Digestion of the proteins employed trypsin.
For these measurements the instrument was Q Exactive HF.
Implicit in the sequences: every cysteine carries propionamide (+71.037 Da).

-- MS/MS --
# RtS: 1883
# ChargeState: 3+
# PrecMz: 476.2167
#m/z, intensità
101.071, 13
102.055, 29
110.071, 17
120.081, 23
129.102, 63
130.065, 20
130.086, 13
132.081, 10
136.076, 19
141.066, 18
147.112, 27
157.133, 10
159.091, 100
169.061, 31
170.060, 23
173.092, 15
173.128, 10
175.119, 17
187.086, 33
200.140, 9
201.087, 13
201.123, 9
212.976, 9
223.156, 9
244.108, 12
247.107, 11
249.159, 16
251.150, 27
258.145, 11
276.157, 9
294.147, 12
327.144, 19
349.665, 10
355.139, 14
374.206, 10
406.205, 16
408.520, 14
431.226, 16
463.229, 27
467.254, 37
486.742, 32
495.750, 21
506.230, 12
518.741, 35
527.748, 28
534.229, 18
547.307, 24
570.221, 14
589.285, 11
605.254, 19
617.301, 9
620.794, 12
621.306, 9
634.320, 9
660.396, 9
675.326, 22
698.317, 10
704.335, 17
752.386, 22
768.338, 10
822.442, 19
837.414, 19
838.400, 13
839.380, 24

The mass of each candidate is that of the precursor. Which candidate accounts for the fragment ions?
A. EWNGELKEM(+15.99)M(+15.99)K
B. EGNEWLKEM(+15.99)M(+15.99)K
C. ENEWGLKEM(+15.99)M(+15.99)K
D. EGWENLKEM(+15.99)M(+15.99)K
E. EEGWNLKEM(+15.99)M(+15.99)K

The answer is D.

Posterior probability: 0.99
Ions assigned: 159.09 Imm-W; 129.10 y1-H2O; 518.74 y8-H2O 2+; 169.06 b2-H2O; 102.06 a1; 527.75 y8 2+; 147.11 y1; 463.23 y7 2+; 495.75 y8-CH4SO 2+; 431.23 y7-CH4SO 2+; 406.21 y6 2+; 355.14 b3-H2O; 570.22 y4; 130.09 y1-NH3; 294.15 y2; 506.23 y4-CH4SO; 620.79 y9 2+; 349.67 y5 2+; 698.32 y5; 374.21 y6-CH4SO 2+; 634.32 y5-CH4SO